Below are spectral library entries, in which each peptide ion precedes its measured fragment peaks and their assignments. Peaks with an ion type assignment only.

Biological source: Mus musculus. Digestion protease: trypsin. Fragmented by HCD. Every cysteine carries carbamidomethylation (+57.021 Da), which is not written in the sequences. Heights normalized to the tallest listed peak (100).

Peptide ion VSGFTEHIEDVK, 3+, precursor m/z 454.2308
110.071 31 immonium H
120.081 100 immonium F
129.102 64 y1-H2O
130.086 33 y1-NH3
147.113 61 y1
159.113 17 a2
187.108 14 b2
228.171 7 y2-H2O
246.181 44 y2
251.149 20 internal HI
495.218 8 internal HIED
559.289 9 y9(2+)
603.334 8 y5
631.296 11 y11(2+)
740.387 8 y6
Match confidence: 0.99